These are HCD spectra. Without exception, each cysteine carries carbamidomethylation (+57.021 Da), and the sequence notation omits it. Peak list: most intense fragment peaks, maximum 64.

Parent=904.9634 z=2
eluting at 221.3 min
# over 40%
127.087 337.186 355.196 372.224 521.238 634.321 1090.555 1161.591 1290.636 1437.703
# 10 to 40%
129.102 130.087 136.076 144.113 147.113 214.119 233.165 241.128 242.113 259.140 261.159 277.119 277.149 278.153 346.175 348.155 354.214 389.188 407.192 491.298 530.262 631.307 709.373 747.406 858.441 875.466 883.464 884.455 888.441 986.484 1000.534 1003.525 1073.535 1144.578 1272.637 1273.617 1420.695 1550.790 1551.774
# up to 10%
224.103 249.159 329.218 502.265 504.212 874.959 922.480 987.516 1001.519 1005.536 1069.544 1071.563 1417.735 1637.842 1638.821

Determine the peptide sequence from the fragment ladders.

Converting the precursor at m/z 904.9634 (2+) to neutral mass gives 1807.912 Da.

y fragments, read from the C-terminus, starting with one water and one proton (19.018):
y1 147.113: +128.095 = K
y2 278.153: +131.040 = M
y3 407.192: +129.039 = E
y4 521.238: +114.046 = N
y5 634.321: +113.083 = L/I
y6 747.406: +113.085 = L/I
y7 875.466: +128.060 = Q
y8 1003.525: +128.059 = Q
y9 1090.555: +87.030 = S
y10 1161.591: +71.036 = A
y11 1290.636: +129.045 = E
y12 1437.703: +147.067 = F
y13 1550.790: +113.087 = L/I
Gap from the last y ion to MH+: 258.13 = a stretch of undetermined residues

The b series is read from the N-terminus and starts from a proton (1.007):
b 259.140: +258.133 = a stretch of undetermined residues
b 372.224: +113.084 = L/I

Reading, N- to C-terminus: [258.133]LFEASQQLLNEMK (unresolved stretches are given as masses). L is written for L/I.

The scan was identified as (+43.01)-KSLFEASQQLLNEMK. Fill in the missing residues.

Gap 258.133 -> (+43.01)-KS (258.133)
The peptide's calculated mass is 1807.914 Da.

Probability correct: 0.99
Marked peaks: 129.10 [y(1)-H2O]; 130.09 [y(1)-NH3]; 144.11 [a(1)]; 147.11 [y(1)]; 233.17 [internal LF-CO]; 241.13 [b(2)-H2O]; 242.11 [b(2)-NH3]; 259.14 [b(2)]; 261.16 [internal LF]; 277.12 [internal FE]; 278.15 [y(2)]; 348.16 [internal FEA]; 354.21 [b(3)-H2O]; 355.20 [b(3)-NH3]; 372.22 [b(3)]; 389.19 [y(3)-H2O]; 407.19 [y(3)]; 502.27 [y(8)++]; 504.21 [y(4)-NH3]; 521.24 [y(4)]; 631.31 [b(5)-NH3]; 634.32 [y(5)]; 747.41 [y(6)]; 858.44 [y(7)-NH3]; 875.47 [y(7)]; 1003.53 [y(8)]; 1073.54 [y(9)-NH3]; 1090.56 [y(9)]; 1161.59 [y(10)]; 1273.62 [y(11)-NH3]; 1290.64 [y(11)]; 1437.70 [y(12)]; 1550.79 [y(13)]